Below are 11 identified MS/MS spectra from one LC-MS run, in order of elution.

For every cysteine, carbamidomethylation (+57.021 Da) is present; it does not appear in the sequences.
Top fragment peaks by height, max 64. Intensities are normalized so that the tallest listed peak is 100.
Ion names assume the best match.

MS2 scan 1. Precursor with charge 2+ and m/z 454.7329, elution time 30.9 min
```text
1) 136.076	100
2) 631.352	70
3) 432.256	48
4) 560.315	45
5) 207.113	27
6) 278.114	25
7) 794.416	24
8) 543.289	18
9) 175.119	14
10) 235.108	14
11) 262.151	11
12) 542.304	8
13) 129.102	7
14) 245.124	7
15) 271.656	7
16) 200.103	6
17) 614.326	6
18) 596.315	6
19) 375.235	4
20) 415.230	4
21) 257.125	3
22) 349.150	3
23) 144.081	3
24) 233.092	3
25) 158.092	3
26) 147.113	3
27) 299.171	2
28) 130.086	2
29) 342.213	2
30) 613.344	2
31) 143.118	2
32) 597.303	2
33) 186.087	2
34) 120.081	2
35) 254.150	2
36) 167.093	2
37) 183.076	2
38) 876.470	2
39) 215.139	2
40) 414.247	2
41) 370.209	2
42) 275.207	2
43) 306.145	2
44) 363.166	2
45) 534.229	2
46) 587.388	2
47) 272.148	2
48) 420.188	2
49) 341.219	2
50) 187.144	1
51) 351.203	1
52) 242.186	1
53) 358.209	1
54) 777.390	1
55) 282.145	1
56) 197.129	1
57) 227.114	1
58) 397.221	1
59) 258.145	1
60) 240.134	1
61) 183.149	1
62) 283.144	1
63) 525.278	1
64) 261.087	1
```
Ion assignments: y1 +R at 175.119, y2 +S at 262.151, y3 +I at 375.235, y4 +G at 432.256, y5 +Q at 560.315, y6 +A at 631.352, y7 +Y at 794.416, b2 +[+43.0058]-AY at 278.114, b3 +A at 349.150, b5 +QG at 534.229, y1-NH3 at 158.092, y2-NH3 at 245.124, y3-NH3 at 358.209, y4-H2O at 414.247, y4-NH3 at 415.230, y5-H2O at 542.304, y5-NH3 at 543.289, y5-H2O(2+) at 271.656, y5-NH3(2+) at 272.148, y6-H2O at 613.344, y6-NH3 at 614.326, y7-NH3 at 777.390, internal QG at 186.087, internal AQ at 200.103, internal YA-CO at 207.113, internal YA at 235.108, internal GIS-H2O at 240.134, internal AQG at 257.125, internal GIS at 258.145, internal QGI at 299.171, internal YAQ at 363.166, internal AQGI at 370.209, internal YAQG at 420.188, imm(Y) at 136.076
Best hit: [+43.0058]-AYAQGISR
Match probability: 99%

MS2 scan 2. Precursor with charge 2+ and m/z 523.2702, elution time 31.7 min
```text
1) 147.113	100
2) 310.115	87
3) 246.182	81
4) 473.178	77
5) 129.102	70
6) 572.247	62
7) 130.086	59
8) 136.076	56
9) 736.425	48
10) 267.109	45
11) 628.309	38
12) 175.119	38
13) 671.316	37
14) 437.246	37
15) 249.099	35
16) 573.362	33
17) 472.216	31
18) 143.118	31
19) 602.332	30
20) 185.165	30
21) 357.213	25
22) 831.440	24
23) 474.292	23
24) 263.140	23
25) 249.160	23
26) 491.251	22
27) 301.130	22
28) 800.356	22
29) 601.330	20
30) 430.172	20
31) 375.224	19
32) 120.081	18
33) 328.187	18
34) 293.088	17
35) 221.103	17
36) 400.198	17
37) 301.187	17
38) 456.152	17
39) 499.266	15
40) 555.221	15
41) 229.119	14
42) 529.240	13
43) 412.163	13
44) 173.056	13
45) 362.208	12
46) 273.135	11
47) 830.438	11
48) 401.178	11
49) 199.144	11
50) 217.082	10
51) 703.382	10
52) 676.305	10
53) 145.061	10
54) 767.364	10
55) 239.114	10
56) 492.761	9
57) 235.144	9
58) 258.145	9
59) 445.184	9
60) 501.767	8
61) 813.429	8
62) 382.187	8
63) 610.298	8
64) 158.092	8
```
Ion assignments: y1 +K at 147.113, y2 +V at 246.182, y3 +E at 375.224, y4 +V at 474.292, y5 +V at 573.362, y6 +Y at 736.425, y7(2+) +H at 437.246, b1 +[+43.0058]-E at 173.056, b2 +H at 310.115, b3 +Y at 473.178, b4 +V at 572.247, b5 +V at 671.316, b6 +E at 800.356, y1-H2O at 129.102, y1-NH3 at 130.086, y3-H2O at 357.213, a1 at 145.061, a3 at 445.184, internal VV at 199.144, internal VE at 229.119, internal YV-CO at 235.144, internal YV at 263.140, internal HY-CO at 273.135, internal HY at 301.130, internal VVE at 328.187, internal YVV at 362.208, internal HYV at 400.198, internal YVVE at 491.251, internal HYVV at 499.266, imm(Y) at 136.076
Best hit: [+43.0058]-EHYVVEVK
Match probability: 99%

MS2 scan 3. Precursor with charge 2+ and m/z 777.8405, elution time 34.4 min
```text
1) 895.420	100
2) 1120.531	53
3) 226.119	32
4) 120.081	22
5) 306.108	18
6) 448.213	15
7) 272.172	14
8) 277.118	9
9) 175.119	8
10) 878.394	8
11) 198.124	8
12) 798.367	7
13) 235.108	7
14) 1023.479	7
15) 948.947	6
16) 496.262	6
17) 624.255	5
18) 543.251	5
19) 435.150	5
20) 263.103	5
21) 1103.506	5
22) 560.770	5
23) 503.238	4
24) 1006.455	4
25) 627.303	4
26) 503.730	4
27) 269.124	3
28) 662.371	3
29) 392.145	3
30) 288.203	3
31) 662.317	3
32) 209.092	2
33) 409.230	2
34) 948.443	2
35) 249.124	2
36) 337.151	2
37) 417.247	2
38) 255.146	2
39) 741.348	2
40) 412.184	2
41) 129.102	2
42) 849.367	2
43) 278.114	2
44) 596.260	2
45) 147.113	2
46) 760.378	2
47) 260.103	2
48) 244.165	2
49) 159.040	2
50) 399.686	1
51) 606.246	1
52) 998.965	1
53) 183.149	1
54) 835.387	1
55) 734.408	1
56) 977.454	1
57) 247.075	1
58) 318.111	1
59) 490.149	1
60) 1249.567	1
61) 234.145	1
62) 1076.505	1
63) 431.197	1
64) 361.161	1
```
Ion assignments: y1 +R at 175.119, y2 +P at 272.172, y3 +H at 409.230, y4 +S at 496.262, y5 +M at 627.303, y6 +N at 741.348, y7 +G at 798.367, y7(2+) at 399.686, y8 +P at 895.420, y8(2+) at 448.213, y9 +Q at 1023.479, y10 +P at 1120.531, y10(2+) at 560.770, y11 +E at 1249.567, b1 +[+43.0058]-D at 159.040, b2 +F at 306.108, b3 +E at 435.150, y2-NH3 at 255.146, y8-NH3 at 878.394, y9-NH3 at 1006.455, y9-H2O(2+) at 503.238, y9-NH3(2+) at 503.730, y10-NH3 at 1103.506, a2 at 278.114, internal PQ-CO at 198.124, internal PQ at 226.119, internal FE-CO at 249.124, internal PGN at 269.124, internal FE at 277.118, internal PGNMSH at 624.255, imm(F) at 120.081
Best hit: [+43.0058]-DFEPQPGNMSHPR
Match probability: 99%

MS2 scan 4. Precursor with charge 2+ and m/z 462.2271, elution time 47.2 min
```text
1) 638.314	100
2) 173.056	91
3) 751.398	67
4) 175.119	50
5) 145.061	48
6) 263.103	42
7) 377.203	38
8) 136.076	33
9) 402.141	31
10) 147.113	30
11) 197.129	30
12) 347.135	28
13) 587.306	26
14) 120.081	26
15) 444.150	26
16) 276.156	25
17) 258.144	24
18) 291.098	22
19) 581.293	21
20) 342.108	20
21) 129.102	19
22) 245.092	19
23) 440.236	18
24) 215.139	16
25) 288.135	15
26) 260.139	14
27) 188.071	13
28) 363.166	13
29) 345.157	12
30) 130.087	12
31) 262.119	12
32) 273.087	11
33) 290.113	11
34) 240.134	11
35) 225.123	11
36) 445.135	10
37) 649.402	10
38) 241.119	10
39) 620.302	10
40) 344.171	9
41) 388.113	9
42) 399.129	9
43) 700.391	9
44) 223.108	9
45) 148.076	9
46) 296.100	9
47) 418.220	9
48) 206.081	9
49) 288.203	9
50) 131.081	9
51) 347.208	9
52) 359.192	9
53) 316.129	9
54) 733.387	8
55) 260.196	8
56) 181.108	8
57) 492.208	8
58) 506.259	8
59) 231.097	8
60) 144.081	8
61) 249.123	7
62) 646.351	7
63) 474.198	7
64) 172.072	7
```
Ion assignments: y1 +K at 147.113, y2 +E at 276.156, y3 +T at 377.203, y5 +GF at 581.293, y6 +G at 638.314, y7 +L at 751.398, b1 +[+43.0058]-E at 173.056, y1-H2O at 129.102, y1-NH3 at 130.087, y3-H2O at 359.192, y4-H2O at 506.259, y6-H2O at 620.302, y7-H2O at 733.387, a1 at 145.061, a2 at 258.144, internal TE at 231.097, internal FT at 249.123, internal GGF at 262.119, internal GGFT at 363.166, imm(F) at 120.081
Best hit: [+43.0058]-ELGGFTEK
Match probability: 99%

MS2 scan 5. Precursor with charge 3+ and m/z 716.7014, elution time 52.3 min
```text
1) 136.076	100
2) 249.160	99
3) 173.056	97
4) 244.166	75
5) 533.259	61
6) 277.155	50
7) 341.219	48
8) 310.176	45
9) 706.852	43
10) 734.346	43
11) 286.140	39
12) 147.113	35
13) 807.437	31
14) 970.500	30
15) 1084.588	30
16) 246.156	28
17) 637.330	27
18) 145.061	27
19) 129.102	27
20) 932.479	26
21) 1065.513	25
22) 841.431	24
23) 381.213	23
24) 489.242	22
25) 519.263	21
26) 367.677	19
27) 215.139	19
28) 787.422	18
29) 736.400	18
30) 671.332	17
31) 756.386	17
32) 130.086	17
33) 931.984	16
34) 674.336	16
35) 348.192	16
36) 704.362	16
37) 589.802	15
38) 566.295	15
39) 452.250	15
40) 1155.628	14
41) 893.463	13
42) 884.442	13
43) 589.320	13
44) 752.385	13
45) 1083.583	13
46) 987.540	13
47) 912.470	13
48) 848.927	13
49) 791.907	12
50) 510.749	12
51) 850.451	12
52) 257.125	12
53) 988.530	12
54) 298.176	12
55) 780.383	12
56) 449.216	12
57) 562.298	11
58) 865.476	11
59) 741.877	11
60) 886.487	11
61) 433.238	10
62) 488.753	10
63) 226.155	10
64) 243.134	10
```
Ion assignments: y1 +K at 147.113, y2 +Y at 310.176, y3 +A at 381.213, y4 +A at 452.250, y5 +N at 566.295, y6 +A at 637.330, y7 +V at 736.400, y8 +A at 807.437, y9 +Y at 970.500, y10 +L at 1083.583, y15(2+) at 850.451, y16(2+) +Y at 931.984, y17(2+) +L at 988.530, b1 +[+43.0058]-E at 173.056, b2 +L at 286.140, b5 +YER at 734.346, b5(2+) at 367.677, b8 +PPH at 1065.513, b8(2+) at 533.259, b9(2+) +L at 589.802, b10(2+) +Y at 671.332, b11(2+) +A at 706.852, b12(2+) +V at 756.386, b13(2+) +A at 791.907, b14(2+) +N at 848.927, b15(2+) +A at 884.442, y1-H2O at 129.102, y1-NH3 at 130.086, a1 at 145.061, internal LY-CO at 249.160, internal ANA at 257.125, internal LY at 277.155, internal LYA at 348.192, internal YER at 449.216, internal LYER at 562.298, imm(Y) at 136.076, y16(2+) 13C at 932.479
Best hit: [+43.0058]-ELYERPPHLYAVANAAYK
Match probability: 99%

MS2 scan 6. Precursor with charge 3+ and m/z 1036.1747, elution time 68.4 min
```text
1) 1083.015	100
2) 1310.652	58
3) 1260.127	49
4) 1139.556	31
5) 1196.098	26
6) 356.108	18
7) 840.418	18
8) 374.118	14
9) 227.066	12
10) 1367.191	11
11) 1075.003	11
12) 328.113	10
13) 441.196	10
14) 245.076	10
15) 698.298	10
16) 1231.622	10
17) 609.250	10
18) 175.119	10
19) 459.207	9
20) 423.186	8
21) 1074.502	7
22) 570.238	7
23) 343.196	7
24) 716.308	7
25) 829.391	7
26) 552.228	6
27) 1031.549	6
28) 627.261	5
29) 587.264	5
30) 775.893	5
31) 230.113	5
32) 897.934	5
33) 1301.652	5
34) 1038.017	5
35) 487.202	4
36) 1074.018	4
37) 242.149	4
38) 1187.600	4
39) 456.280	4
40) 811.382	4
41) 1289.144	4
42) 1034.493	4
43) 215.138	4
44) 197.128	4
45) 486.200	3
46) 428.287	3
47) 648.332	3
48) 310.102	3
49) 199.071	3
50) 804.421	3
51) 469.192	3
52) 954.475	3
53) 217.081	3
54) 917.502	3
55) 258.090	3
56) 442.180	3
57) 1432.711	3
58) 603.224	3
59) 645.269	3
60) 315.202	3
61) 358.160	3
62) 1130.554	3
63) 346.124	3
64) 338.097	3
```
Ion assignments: y1 +R at 175.119, y6 at 648.332, y8 +GV at 804.421, y9 +L at 917.502, y10 +N at 1031.549, y14(2+) at 775.893, y15(2+) +E at 840.418, y16(2+) +D at 897.934, y17(2+) +L at 954.475, y18(2+) +C at 1034.493, y19(2+) +P at 1083.015, y20(2+) +L at 1139.556, y21(2+) +L at 1196.098, y22(2+) +A at 1231.622, y23(2+) +G at 1260.127, y24(2+) +T at 1310.652, y25(2+) +I at 1367.191, b2 +EN[+0.9840] at 245.076, b3 +E at 374.118, b4 +I at 487.202, b6 +TG at 645.269, b7 +A at 716.308, b8 +L at 829.391, y19-H2O(2+) at 1074.018, y19-NH3(2+) at 1074.502, y20-H2O(2+) at 1130.554, y24-H2O(2+) at 1301.652, b2-H2O at 227.066, b3-H2O at 356.108, b4-H2O at 469.192, b5-H2O at 570.238, b6-H2O at 627.261, b7-H2O at 698.298, b8-H2O at 811.382, a2 at 217.081, a3 at 346.124, a4 at 459.207, internal IT-H2O at 197.128, internal IT at 215.138, internal TGA at 230.113, internal GAL at 242.149, internal PC at 258.090, internal ITGA at 343.196, internal N[+0.9840]EI at 358.160, internal PCLD at 486.200, y19-NH3(2+) 13C at 1075.003
Best hit: EN[+0.9840]EITGALLPCLDESRFENLGVSSLGER
Match probability: 99%

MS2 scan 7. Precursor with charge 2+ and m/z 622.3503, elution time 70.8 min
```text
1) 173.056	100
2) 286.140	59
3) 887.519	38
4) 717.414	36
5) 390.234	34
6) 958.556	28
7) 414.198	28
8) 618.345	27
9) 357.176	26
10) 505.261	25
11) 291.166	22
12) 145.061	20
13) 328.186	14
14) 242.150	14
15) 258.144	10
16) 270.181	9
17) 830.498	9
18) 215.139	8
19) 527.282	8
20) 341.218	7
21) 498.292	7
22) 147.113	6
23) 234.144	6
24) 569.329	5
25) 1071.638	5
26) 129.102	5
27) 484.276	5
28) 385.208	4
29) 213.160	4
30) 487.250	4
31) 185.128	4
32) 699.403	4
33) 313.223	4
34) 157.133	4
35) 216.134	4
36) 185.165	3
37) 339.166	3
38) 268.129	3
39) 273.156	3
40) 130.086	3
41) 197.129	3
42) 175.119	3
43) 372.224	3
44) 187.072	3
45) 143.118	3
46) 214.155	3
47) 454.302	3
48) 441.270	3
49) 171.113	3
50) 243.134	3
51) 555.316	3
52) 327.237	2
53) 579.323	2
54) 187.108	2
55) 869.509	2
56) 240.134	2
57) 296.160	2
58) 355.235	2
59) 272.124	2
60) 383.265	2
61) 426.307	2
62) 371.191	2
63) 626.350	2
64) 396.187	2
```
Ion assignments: y1 +K at 147.113, y2 +S at 234.144, y3 +G at 291.166, y4 +V at 390.234, y5 +D at 505.261, y6 +L at 618.345, y7 +V at 717.414, y8 +I at 830.498, y9 +G at 887.519, y10 +A at 958.556, y11 +I at 1071.638, b1 +[+43.0058]-E at 173.056, b2 +I at 286.140, b3 +A at 357.176, b4 +G at 414.198, b5 +I at 527.282, b6 +V at 626.350, y1-H2O at 129.102, y1-NH3 at 130.086, y2-H2O at 216.134, y3-H2O at 273.156, y4-H2O at 372.224, y5-H2O at 487.250, y7-H2O at 699.403, y9-H2O at 869.509, b2-H2O at 268.129, b3-H2O at 339.166, b4-H2O at 396.187, a1 at 145.061, a2 at 258.144, internal GI-CO at 143.118, internal IA-CO at 157.133, internal GI at 171.113, internal IA at 185.128, internal IV-CO at 185.165, internal IV at 213.160, internal IAG at 242.150, internal GIV at 270.181, internal DVG at 272.124, internal VLD at 328.186, internal AGIV at 341.218, internal IAGI at 355.235, internal GIVL at 383.265, internal LDVG at 385.208, internal IVLD at 441.270
Best hit: [+43.0058]-EIAGIVLDVGSK
Match probability: 99%

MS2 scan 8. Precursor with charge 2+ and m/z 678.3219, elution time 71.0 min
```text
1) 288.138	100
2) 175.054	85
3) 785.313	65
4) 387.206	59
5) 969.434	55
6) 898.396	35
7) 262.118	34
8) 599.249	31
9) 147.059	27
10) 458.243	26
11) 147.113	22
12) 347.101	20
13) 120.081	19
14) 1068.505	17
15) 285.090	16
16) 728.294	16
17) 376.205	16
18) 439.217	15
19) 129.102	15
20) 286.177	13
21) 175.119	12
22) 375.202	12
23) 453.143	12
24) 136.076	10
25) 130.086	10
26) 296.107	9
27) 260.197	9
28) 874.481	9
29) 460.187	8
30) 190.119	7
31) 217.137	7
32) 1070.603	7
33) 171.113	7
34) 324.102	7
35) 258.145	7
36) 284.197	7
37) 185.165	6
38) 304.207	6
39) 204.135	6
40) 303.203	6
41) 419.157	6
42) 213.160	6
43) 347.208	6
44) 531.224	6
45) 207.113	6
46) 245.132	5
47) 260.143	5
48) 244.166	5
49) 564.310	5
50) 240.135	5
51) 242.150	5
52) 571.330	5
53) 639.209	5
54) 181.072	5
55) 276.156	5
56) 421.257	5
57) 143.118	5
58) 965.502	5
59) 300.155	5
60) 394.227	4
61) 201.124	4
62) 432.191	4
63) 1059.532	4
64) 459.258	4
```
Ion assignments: y1 +K at 147.113, y2 +E at 276.156, y3 +Y at 439.217, y4 +C at 599.249, y5 +E at 728.294, y6 +G at 785.313, y7 +L at 898.396, y8 +A at 969.434, y9 +V at 1068.505, b1 +[+43.0058]-M at 175.054, b2 +L at 288.138, b3 +V at 387.206, b4 +A at 458.243, b5 +L at 571.330, y1-H2O at 129.102, y1-NH3 at 130.086, y2-H2O at 258.145, a1 at 147.059, a2 at 260.143, internal VA-CO at 143.118, internal VA at 171.113, internal LV-CO at 185.165, internal LV at 213.160, internal ALG at 242.150, internal LVA at 284.197, internal CY-CO at 296.107, internal LGE at 300.155, internal CY at 324.102, internal GEC at 347.101, internal ECY at 453.143, internal LGEC at 460.187, imm(Y) at 136.076
Best hit: [+43.0058]-MLVALGECYEK
Match probability: 99%

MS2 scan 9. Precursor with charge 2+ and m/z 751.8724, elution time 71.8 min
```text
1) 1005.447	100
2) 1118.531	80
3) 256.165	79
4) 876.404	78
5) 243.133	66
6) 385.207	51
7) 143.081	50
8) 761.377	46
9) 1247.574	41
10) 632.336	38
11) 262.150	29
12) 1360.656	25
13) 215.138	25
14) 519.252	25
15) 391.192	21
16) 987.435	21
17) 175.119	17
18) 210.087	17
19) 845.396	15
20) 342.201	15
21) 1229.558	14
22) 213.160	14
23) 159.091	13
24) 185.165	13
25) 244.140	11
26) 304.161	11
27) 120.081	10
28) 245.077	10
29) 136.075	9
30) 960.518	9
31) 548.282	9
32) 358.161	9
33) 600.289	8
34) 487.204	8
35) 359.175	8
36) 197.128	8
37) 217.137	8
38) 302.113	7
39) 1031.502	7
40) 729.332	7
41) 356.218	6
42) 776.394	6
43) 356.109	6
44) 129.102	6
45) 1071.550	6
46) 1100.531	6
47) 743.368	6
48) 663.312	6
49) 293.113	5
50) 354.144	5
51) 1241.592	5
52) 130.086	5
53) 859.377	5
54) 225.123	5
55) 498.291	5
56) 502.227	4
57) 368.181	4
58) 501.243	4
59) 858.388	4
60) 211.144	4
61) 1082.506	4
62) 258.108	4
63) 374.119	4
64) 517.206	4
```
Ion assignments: y1 +R at 175.119, y2 +S at 262.150, y3 +E at 391.192, y4 +Q at 519.252, y5 +L at 632.336, y6 +E at 761.377, y7 +D at 876.404, y8 +E at 1005.447, y9 +L at 1118.531, y10 +E at 1247.574, y11 +L at 1360.656, b1 +[+43.0058]-V at 143.081, b2 +L at 256.165, b3 +E at 385.207, b4 +L at 498.291, b10 at 1241.592, y2-H2O at 244.140, y4-H2O at 501.243, y4-NH3 at 502.227, y7-H2O at 858.388, y7-NH3 at 859.377, y8-H2O at 987.435, y9-H2O at 1100.531, y10-H2O at 1229.558, internal LE-CO at 215.138, internal LE-H2O at 225.123, internal LE at 243.133, internal ED at 245.077, internal QE at 258.108, internal EDE-H2O at 356.109, internal LEL at 356.218, internal LED at 358.161, internal EDE at 374.119, internal ELED at 487.204
Best hit: [+43.0058]-VLELEDELQESR
Match probability: 99%

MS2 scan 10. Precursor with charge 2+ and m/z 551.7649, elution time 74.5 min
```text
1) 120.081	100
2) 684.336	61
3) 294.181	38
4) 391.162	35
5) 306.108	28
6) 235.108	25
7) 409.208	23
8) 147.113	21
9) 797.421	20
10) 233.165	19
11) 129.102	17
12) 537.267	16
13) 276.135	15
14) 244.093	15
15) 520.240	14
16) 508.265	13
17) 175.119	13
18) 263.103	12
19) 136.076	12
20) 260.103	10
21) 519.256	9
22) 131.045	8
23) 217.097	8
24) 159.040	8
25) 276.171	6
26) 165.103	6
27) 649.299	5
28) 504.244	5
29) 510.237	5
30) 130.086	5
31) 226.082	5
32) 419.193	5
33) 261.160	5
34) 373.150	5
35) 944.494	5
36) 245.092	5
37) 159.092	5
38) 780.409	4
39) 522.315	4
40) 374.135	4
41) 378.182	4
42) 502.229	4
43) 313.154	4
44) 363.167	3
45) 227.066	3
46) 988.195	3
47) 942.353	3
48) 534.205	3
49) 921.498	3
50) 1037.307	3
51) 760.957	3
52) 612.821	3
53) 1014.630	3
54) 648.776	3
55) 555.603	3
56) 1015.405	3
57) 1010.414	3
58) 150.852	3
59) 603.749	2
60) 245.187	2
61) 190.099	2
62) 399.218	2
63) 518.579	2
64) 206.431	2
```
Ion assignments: y1 +K at 147.113, y2 +F at 294.181, y3 +D at 409.208, y4 +Q at 537.267, y5 +F at 684.336, y6 +L at 797.421, y6(2+) at 399.218, y7 +F at 944.494, b1 +[+43.0058]-D at 159.040, b2 +F at 306.108, b3 +L at 419.193, y1-H2O at 129.102, y1-NH3 at 130.086, y2-H2O at 276.171, y4-H2O at 519.256, y4-NH3 at 520.240, a1 at 131.045, internal FL-CO at 233.165, internal DF-CO at 235.108, internal QD at 244.093, internal FL at 261.160, internal DF at 263.103, internal FQ at 276.135, internal FQD at 391.162, internal LFQD at 504.244, imm(F) at 120.081
Best hit: [+43.0058]-DFLFQDFK
Match probability: 99%

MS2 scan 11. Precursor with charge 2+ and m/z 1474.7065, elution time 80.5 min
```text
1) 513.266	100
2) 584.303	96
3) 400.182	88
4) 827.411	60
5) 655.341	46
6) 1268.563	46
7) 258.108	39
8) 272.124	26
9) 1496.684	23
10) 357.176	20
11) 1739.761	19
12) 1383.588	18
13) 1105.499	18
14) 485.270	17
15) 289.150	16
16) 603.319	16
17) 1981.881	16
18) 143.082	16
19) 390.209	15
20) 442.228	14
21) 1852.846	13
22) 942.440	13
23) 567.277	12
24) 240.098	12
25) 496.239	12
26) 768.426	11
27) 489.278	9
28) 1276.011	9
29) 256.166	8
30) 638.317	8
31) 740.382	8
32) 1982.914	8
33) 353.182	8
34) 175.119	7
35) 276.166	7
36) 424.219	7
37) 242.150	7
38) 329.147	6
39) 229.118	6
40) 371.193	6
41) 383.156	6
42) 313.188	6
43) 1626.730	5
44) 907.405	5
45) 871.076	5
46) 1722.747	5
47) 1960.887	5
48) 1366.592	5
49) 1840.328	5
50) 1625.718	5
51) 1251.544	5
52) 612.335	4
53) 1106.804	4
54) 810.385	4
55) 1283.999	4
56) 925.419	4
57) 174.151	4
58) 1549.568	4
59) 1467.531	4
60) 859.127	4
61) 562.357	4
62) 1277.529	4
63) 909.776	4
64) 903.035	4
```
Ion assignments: y1 +R at 175.119, y2 +T at 276.166, y3 +N at 390.209, y4 +V at 489.278, y5 +N at 603.319, y6 +H at 740.382, y7 +S at 827.411, y8 +D at 942.440, y9 +Y at 1105.499, y10 +Y at 1268.563, y11 +D at 1383.588, y12 +L at 1496.684, y13 +E at 1625.718, y14 +N at 1739.761, y15 +L at 1852.846, y16 +E at 1981.881, b1 +[+43.0058]-V at 143.082, b2 +E at 272.124, b3 +Q at 400.182, b4 +I at 513.266, b5 +A at 584.303, b6 +A at 655.341, b7 +I at 768.426, y7-NH3 at 810.385, y8-NH3 at 925.419, y10-NH3 at 1251.544, y14-NH3 at 1722.747, b3-NH3 at 383.156, b4-NH3 at 496.239, b5-NH3 at 567.277, b6-NH3 at 638.317, a4 at 485.270, internal LD at 229.118, internal EQ-H2O at 240.098, internal QI at 242.150, internal IAA at 256.166, internal EQ at 258.108, internal QIA at 313.188, internal AQE at 329.147, internal EQI-H2O at 353.182, internal ELN at 357.176, internal EQI at 371.193, internal EQIA at 442.228, y13 13C at 1626.730
Best hit: [+43.0058]-VEQIAAIAQELNELDYYDSHNVNTR
Match probability: 99%

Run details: Source species: Homo sapiens. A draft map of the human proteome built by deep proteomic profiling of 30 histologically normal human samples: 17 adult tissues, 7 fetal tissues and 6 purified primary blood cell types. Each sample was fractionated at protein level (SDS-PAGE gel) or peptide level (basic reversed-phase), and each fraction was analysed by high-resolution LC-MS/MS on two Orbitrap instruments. Experimental condition: clinical group: histologically normal; time: adult; material: CD4+ T cells; extract: basic reversed-phase peptide fractionation; method: basic reversed-phase fractionation, LTQ Orbitrap Elite; fraction: 24. Enzyme: trypsin. Tandem mass spectra were obtained by HCD.